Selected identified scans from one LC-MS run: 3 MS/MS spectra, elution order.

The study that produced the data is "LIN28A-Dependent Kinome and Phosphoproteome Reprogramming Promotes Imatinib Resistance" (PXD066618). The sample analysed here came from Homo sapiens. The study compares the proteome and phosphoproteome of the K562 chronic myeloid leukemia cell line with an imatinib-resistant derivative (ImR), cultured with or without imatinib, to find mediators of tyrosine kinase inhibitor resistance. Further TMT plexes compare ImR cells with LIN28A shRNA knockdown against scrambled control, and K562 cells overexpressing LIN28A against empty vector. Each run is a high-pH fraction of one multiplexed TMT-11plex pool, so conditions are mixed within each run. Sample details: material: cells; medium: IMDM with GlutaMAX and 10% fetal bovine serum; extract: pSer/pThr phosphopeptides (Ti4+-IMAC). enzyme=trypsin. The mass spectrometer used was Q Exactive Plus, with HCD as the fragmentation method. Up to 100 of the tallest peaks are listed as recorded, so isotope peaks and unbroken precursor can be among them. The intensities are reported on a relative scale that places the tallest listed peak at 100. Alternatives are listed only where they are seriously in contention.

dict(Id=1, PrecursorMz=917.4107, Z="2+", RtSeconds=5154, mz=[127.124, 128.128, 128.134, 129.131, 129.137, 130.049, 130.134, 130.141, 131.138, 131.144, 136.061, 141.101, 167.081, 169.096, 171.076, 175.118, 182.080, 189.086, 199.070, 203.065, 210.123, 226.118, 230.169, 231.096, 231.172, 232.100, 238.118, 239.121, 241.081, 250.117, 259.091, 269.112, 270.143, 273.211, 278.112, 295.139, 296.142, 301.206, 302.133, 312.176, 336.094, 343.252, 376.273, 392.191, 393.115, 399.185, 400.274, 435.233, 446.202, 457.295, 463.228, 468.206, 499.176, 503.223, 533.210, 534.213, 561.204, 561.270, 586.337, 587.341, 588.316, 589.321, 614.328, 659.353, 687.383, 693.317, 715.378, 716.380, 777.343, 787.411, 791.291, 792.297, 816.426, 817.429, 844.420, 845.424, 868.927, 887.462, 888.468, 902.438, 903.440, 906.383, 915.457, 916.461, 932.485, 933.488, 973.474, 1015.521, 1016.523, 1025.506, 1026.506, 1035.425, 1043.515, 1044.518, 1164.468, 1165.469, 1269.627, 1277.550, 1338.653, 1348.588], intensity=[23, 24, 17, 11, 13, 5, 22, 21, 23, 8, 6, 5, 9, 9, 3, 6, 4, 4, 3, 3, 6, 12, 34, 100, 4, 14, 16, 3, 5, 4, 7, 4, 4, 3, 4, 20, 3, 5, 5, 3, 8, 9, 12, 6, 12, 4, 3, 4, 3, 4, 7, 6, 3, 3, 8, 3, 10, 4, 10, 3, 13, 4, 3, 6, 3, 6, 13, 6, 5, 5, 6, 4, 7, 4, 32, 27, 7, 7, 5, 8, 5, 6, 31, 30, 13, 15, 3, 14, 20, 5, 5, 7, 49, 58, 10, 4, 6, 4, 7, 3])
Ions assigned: y2 +PD 231.096, y3 +A 302.133, y4 +P 399.185, y7 +PQS(+79.97) 791.291, b1 +(+229.16)-L 343.252, b2 +G 400.274, b3 +G 457.295, b4 +E 586.337, b5 +E 715.378, b6 +E 844.420, b7 +A 915.457, b8 +Q 1043.515, y5-H3PO4 468.206, y7-H3PO4 693.317, b8-H2O 1025.506, a5 687.383, a6 816.426, a7 887.462, a8 1015.521, int. S(+79.97)PA 336.094, int. PQS(+79.97) 393.115, int. PQS(+79.97)PA 561.204, intact tag 230.169, reporter ion 127.124, reporter ion 128.128, reporter ion 128.134, reporter ion 129.131, reporter ion 129.137, reporter ion 130.134, reporter ion 130.141, reporter ion 131.138, reporter ion 131.144, intact tag M+1 231.172, y2 M+1 232.100, b4 M+1 587.341, b5 M+1 716.380, y7 M+1 792.297, a6 M+1 817.429, b6 M+1 845.424, a7 M+1 888.468, b7 M+1 916.461, b8-H2O M+1 1026.506, b8 M+1 1044.518
Candidate: (+229.16)-LGGEEEAQPQS(+79.97)PAPD
Est. probability: 0.99
Runners-up: -

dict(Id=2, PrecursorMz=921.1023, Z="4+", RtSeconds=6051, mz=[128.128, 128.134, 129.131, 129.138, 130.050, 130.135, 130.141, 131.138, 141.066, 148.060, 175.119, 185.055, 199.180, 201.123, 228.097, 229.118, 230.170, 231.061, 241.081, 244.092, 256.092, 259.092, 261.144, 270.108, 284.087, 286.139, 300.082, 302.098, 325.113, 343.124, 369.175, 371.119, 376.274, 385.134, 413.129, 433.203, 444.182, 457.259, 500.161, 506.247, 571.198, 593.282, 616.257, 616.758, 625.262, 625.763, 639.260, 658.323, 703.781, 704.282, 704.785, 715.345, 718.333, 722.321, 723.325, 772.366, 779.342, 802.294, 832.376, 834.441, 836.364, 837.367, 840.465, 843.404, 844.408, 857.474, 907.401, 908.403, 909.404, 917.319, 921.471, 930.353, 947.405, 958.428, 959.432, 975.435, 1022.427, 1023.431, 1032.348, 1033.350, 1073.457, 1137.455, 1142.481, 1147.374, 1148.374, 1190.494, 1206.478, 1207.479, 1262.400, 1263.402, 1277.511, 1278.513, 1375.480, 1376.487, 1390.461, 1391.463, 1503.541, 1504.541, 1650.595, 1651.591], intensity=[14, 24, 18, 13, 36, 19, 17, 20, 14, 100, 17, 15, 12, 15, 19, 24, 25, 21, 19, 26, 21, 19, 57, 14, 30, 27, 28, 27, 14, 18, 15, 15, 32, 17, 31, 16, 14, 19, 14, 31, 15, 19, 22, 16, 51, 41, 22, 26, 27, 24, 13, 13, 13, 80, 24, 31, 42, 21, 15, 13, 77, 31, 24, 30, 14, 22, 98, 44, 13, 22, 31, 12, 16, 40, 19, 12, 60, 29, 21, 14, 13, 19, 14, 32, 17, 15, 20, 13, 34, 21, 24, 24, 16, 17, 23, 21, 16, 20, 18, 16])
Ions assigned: y1 +E 148.060, y2 +L 261.144, y7 832.376, y8 +D 947.405, y10 +NE 1190.494, y14 1650.595, b2 +(+229.16)-M(+15.99)E 506.247, b3 +S 593.282, b4 +E 722.321, b5 +G 779.342, b6 +G 836.364, b7 +A 907.401, b8 +D 1022.427, b9 +D 1137.455, b11 +S(+79.97)A 1375.480, b12 +E 1504.541, y1-H2O 130.050, b4-CH4SO 658.323, b5-CH4SO 715.345, b6-CH4SO 772.366, b7-CH4SO 843.404, b8-CH4SO 958.428, b9-CH4SO 1073.457, b10-H3PO4 1206.478, b11-H3PO4 1277.511, int. EGG 244.092, int. GDL 286.139, int. ADD 302.098, int. DRGD 444.182, intact tag 230.170, reporter ion 128.128, reporter ion 128.134, reporter ion 129.131, reporter ion 129.138, reporter ion 130.135, reporter ion 130.141, reporter ion 131.138, b4 M+1 723.325, b6 M+1 837.367, b7-CH4SO M+1 844.408, b7 M+1 908.403, b7 M+2 909.404, b8-CH4SO M+1 959.432, b8 M+1 1023.431, b10-H3PO4 M+1 1207.479, b11-H3PO4 M+1 1278.513, b11 M+1 1376.487, y14 M+1 1651.591
Candidate: (+229.16)-M(+15.99)ESEGGADDS(+79.97)AEEGDLLDDDDNEDRGDDQLE
Est. probability: 0.99
Runners-up: -

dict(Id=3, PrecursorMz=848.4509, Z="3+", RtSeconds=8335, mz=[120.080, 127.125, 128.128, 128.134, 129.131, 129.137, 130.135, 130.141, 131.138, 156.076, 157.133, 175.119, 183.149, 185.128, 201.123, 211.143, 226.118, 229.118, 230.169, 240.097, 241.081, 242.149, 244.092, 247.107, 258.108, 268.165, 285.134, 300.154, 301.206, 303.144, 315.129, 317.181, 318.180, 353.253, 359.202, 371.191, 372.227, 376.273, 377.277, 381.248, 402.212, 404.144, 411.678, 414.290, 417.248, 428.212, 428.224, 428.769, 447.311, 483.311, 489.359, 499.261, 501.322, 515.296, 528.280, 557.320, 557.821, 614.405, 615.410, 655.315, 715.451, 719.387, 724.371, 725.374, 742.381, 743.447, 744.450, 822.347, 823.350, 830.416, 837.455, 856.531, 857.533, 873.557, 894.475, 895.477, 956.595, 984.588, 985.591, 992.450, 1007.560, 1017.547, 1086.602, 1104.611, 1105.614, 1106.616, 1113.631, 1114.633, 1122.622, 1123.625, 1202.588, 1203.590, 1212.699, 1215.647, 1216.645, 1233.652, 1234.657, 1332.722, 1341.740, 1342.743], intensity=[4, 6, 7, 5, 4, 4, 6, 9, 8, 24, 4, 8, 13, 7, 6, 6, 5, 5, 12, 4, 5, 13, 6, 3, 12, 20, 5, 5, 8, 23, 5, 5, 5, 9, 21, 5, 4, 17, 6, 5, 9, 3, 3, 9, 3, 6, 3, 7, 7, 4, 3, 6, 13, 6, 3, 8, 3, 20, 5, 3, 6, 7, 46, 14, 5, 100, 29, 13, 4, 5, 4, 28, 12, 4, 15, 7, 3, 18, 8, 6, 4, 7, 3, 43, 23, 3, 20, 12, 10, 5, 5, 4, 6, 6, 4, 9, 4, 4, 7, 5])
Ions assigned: y1 +R 175.119, y3 +PS 359.202, y7 822.347, y7²⁺ 411.678, y9 +GL 992.450, y11 +PL 1202.588, b1 +(+229.16)-A 301.206, b2 +L 414.290, b3 +S 501.322, b4 +L 614.405, b5 +E 743.447, b6 +L 856.531, b7 +Q 984.588, b8 +E 1113.631, b9 +V 1212.699, b10 +E 1341.740, y4-H3PO4 428.224, y5-H3PO4 499.261, y7-H3PO4 724.371, y8-H3PO4 837.455, y9-H3PO4 894.475, y10-H3PO4 1007.560, y11-H3PO4 1104.611, y12-H3PO4 1233.652, y13-H3PO4 1332.722, b3-H2O 483.311, a5 715.451, a7 956.595, int. PL-CO 183.149, int. LS 201.123, int. PL 211.143, int. PQ 226.118, int. EV 229.118, int. QE-H2O 240.097, int. LQ 242.149, int. QE 258.108, int. PLG 268.165, int. ELQ 371.191, int. PLGL 381.248, intact tag 230.169, reporter ion 127.125, reporter ion 128.128, reporter ion 128.134, reporter ion 129.131, reporter ion 129.137, reporter ion 130.135, reporter ion 130.141, reporter ion 131.138, b4 M+1 615.410, y7-H3PO4 M+1 725.374, b5 M+1 744.450, y7 M+1 823.350, b6 M+1 857.533, y9-H3PO4 M+1 895.477, b7 M+1 985.591, y11-H3PO4 M+1 1105.614, y11-H3PO4 M+2 1106.616, b8 M+1 1114.633, y11 M+1 1203.590, y12-H3PO4 M+1 1234.657, b10 M+1 1342.743
Candidate: (+229.16)-ALSLELQEVEPLGLPQAS(+79.97)PSR
Est. probability: 0.99
Runners-up: -